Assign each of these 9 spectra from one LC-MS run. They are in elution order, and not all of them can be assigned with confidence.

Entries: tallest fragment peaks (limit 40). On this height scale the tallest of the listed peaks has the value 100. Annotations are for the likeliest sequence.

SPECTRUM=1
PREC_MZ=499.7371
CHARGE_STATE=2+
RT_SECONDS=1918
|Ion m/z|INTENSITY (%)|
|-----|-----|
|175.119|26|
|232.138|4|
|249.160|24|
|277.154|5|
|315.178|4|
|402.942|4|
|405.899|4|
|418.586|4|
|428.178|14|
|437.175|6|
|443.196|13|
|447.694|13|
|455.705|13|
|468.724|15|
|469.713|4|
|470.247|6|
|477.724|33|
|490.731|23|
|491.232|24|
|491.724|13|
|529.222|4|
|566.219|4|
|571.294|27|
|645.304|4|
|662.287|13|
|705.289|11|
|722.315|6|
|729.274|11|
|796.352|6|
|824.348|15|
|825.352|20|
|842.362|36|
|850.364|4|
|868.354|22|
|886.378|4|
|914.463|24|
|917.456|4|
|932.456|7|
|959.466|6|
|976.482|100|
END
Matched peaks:
ion	m/z
y1	175.12
y2	232.14
a2	249.16
b2	277.15
y3-H2O	315.18
b3	428.18
y7++	443.20
y4	470.25
precursor-H2O++	490.73
precursor-NH3++	491.23
b4	529.22
y5	571.29
y6-NH3	705.29
y6	722.32
a7	796.35
b7	824.35
y7-NH3	868.35
Interpretation: IYETHTGR with a sodium ion in place of a proton (+21.982 Da); the site is not settled
Confidence: 90%
Taxon: Bdellovibrio bacteriovorus; Precursor neutral mass: 997.460 Da

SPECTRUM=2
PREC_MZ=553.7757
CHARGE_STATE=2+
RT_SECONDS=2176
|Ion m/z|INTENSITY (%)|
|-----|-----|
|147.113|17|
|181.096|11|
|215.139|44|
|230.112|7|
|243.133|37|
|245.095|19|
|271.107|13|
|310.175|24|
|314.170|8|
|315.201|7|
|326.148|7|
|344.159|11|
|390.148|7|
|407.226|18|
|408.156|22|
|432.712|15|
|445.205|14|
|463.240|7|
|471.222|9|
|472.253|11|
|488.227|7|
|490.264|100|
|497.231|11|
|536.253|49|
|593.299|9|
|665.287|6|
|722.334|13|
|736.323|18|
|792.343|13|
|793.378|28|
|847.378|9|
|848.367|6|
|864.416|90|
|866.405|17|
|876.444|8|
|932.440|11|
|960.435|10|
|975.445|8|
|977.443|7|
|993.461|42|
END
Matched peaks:
ion	m/z
y1	147.11
a2	215.14
b2	243.13
b3	314.17
y3	315.20
y8++	432.71
y9-H2O++	488.23
y9++	497.23
y6	722.33
b7	792.34
y7	793.38
y8-NH3	847.38
y8	864.42
a9	932.44
b9	960.44
y9-H2O	975.45
y9	993.46
Interpretation: IEAAEQQPAK and a sodium ion in place of a proton (+21.982 Da), position not fixed by the fragments
Confidence: 90%
Taxon: Bdellovibrio bacteriovorus; Precursor neutral mass: 1105.537 Da

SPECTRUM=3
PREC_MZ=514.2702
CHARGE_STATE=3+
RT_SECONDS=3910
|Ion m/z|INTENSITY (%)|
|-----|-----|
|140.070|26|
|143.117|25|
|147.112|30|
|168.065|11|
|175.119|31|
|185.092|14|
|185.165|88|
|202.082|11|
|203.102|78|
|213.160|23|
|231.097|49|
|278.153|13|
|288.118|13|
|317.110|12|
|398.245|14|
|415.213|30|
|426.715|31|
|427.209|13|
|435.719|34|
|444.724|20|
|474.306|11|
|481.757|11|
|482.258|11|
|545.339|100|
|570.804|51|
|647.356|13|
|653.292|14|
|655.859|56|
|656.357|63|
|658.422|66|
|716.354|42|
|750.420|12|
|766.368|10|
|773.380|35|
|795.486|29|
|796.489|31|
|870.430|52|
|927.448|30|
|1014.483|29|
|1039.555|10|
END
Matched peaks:
ion	m/z
y1	175.12
a2	203.10
b2	231.10
b3	288.12
y6++	398.25
y3	474.31
y4	545.34
y9++	570.80
y11++	655.86
y11++ iso1	656.36
y5	658.42
y6	795.49
y8	1039.56
Interpretation: TEGLTDEHIAK[Carboxymethyl]IR
Confidence: 75%
Precursor neutral mass: 1539.789 Da

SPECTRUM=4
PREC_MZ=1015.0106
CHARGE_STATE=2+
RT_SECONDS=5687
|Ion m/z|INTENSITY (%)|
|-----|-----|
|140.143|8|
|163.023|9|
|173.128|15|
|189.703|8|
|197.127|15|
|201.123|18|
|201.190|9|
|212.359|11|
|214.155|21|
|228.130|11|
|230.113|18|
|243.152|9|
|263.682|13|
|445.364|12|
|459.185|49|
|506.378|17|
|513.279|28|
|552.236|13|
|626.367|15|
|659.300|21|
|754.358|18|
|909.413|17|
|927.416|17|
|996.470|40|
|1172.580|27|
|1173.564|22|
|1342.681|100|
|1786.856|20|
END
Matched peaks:
ion	m/z
y2-NH3	201.12
a2	214.16
internal ASA	230.11
y5	513.28
y6	626.37
y11	1172.58
y13	1342.68
y17	1786.86
Interpretation: QIEDTVGLDC[Carbamidomethyl]TGIIHASAK at M+1
Confidence: 90%
Taxon: Bdellovibrio bacteriovorus; Precursor neutral mass: 2028.007 Da (M+1 peak)

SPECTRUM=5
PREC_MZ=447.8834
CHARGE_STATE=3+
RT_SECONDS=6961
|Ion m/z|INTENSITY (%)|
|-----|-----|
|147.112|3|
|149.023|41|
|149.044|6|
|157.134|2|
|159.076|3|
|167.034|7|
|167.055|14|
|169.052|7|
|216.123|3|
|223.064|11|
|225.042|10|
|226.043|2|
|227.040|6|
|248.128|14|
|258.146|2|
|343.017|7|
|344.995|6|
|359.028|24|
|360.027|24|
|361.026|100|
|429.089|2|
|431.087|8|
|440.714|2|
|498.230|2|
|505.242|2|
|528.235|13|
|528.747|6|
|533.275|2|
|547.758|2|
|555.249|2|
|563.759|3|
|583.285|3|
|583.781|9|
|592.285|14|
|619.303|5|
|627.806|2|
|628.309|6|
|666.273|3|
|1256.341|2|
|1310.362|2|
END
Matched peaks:
ion	m/z
y1	147.11
b2	159.08
y2-H2O	258.15
y4	533.28
y9-H2O++	547.76
y10-H2O++	583.29
y10-NH3++	583.78
y10++	592.29
y11++	627.81
Interpretation: SAALVESLWAEK + a calcium ion in place of two protons (+37.947 Da) (site open)
Confidence: 35%
Precursor neutral mass: 1340.628 Da

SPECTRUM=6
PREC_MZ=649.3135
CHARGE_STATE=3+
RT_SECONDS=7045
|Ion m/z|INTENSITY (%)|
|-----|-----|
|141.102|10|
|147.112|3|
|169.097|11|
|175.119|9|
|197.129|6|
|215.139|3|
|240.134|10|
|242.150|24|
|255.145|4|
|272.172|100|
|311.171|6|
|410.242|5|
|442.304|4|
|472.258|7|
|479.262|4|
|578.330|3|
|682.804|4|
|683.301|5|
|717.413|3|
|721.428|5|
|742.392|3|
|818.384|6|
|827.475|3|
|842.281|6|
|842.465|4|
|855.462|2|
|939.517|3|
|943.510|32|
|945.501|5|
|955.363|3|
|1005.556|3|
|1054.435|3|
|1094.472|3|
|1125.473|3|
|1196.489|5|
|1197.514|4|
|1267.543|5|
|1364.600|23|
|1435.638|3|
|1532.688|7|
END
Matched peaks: -
Interpretation: unknown
Precursor neutral mass: 1944.919 Da

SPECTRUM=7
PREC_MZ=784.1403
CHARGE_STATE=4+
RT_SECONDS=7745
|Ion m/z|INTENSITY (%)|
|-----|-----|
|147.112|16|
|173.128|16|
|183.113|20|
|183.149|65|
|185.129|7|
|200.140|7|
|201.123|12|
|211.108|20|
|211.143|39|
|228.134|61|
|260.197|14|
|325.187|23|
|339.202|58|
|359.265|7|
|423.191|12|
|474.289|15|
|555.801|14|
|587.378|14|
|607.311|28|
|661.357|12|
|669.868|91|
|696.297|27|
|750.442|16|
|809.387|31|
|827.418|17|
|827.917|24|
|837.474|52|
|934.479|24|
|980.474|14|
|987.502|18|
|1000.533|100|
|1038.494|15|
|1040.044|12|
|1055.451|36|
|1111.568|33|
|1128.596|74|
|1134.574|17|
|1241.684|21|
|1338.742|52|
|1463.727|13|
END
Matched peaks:
ion	m/z
y1	147.11
b3++	211.11
y3	423.19
y5	607.31
b6	696.30
b7	809.39
y15++	827.42
y15++ iso1	827.92
y17++	934.48
b9	1055.45
y10	1134.57
Interpretation: KYESGMIMDPITLGPDHLVEEAVALM[Oxidation]EK at M+1
Confidence: 90%
Taxon: Bdellovibrio bacteriovorus; Precursor neutral mass: 3132.532 Da (M+1 peak)

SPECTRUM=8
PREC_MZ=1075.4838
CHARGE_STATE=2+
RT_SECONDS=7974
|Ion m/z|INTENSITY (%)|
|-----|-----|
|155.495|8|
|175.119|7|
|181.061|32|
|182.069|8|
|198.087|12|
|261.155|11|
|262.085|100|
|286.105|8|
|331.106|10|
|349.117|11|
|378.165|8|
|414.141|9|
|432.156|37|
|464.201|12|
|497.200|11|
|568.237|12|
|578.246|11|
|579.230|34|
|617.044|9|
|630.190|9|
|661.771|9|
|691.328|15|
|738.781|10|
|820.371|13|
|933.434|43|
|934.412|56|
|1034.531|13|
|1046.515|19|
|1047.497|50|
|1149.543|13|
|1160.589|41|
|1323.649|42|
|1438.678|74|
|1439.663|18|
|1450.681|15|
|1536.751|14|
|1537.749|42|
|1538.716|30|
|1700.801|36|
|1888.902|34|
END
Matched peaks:
ion	m/z
b2-CH4SO	198.09
y2	261.16
b2	262.09
b3-H2O	331.11
b3	349.12
internal YVD	378.17
b4-H2O	432.16
y5	578.25
y6	691.33
y7	820.37
y8	934.41
y9	1047.50
y10	1160.59
y11	1323.65
y12	1438.68
y13	1537.75
y14	1700.80
y16	1888.90
Interpretation: NM[Oxidation]STYVDYIINQ[Deamidated]IDSDNK
Confidence: 60%
Other possibilities: NM[Oxidation]STYVDYIINQIDSDN[Deamidated]K, 25%; NM[Oxidation]STYVDYIIN[Deamidated]QIDSDNK, 5%
Same sequence; the site is what is uncertain.
Taxon: Escherichia coli; Precursor neutral mass: 2148.953 Da

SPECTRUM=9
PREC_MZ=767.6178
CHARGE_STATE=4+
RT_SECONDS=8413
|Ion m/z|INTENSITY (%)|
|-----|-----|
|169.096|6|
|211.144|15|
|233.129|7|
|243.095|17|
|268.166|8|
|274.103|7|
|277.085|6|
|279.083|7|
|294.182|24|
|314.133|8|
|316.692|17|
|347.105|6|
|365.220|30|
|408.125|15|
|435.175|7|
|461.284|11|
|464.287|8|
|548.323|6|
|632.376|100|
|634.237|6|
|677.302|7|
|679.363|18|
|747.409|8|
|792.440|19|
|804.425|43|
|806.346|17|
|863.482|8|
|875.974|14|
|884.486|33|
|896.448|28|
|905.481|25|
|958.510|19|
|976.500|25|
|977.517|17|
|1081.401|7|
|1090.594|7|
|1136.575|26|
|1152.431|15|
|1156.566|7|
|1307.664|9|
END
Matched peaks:
ion	m/z
internal PA	169.10
internal PL	211.14
y5++	268.17
internal TGD	274.10
internal M[Oxidation]E	277.09
internal MM[Oxidation]	279.08
y2	294.18
y6++	316.69
internal DC[Carbamidomethyl]A	347.11
y3	365.22
internal MM[Oxidation]E	408.13
b4	435.18
y4	464.29
internal PLLHS	548.32
y6	632.38
b6	677.30
internal PLLHSM	679.36
y7	747.41
y8	804.43
b7	806.35
y17-NH3++	875.97
y17++	884.49
y9	905.48
y10-H2O	958.51
y10	976.50
b9	1081.40
b10	1152.43
y13	1307.66
Interpretation: GVMM[Oxidation]ELEDC[Carbamidomethyl]AFPLLHSMIATGDPAVAFK at M+1
Confidence: 55%
Other possibilities: GVM[Oxidation]MELEDC[Carbamidomethyl]AFPLLHSMIATGDPAVAFK at M+1, 40%
Same sequence; the site is what is uncertain.
Taxon: Bdellovibrio bacteriovorus; Precursor neutral mass: 3066.442 Da (M+1 peak)

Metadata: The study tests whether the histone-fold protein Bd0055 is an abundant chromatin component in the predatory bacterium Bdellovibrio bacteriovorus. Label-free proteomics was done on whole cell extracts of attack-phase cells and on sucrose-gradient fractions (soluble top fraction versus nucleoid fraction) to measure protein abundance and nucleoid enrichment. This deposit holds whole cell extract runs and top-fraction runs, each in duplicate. Recorded for this sample: organism: Bdellovibrio bacteriovorus; material: cells; extract: whole cell extract; method: Q Exactive, HCD, 120 min gradient. Enzyme: trypsin. Peptides were fragmented with HCD.